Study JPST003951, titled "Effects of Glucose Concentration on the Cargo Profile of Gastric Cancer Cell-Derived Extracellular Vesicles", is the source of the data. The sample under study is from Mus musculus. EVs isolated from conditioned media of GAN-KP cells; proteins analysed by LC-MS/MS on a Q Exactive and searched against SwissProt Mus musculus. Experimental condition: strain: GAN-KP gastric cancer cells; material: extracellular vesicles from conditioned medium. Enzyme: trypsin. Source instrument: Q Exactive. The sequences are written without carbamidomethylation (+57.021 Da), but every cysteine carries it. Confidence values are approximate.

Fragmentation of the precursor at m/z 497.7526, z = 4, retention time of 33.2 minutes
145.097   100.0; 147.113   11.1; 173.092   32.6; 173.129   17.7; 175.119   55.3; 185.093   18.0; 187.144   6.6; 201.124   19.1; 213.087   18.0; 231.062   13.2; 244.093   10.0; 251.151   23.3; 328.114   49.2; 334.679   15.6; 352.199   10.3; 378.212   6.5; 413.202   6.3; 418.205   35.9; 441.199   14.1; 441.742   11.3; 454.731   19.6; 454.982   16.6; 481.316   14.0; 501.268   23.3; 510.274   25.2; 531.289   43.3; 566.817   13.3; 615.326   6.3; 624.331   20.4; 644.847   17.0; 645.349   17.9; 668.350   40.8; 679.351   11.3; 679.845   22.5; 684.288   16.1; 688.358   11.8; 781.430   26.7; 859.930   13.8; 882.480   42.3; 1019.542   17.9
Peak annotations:
- y1, 175.119
- y3, 418.205
- y4, 531.289
- y5, 668.350
- y5++, 334.679
- y6, 781.430
- y7, 882.480
- y7++, 441.742
- y8, 1019.542
- y8++, 510.274
- y9++, 566.817
- y9+++, 378.212
- y10++, 624.331
- y11++, 688.358
- y14++, 859.930
- y15++++, 454.731
- b2, 173.092
- y8-H2O++, 501.268
- y10-H2O++, 615.326
- y11-H2O++, 679.351
- y11-NH3++, 679.845
- a2, 145.097
- PD-CO internal, 185.093
- PD internal, 213.087
- DD internal, 231.062
- QD internal, 244.093
- LH internal, 251.151
- PDD internal, 328.114
- LHT internal, 352.199
- PDDL internal, 441.199
- PDDLQD internal, 684.288
- y15++++ M+1, 454.982
Possible identities:
1) TAPDDLQDLHTLHLQDR - confident, 99%
Elemental formula: C84H134N26O30
Calculated mass: 1986.9759 Da
Share of listed intensity explained: 88%
Backbone bonds with an ion: 12 of 16
From protein: Calpain-5 (Capn5, O08688)
Position in protein: 599-615
Precursor neutral mass: 1986.981 Da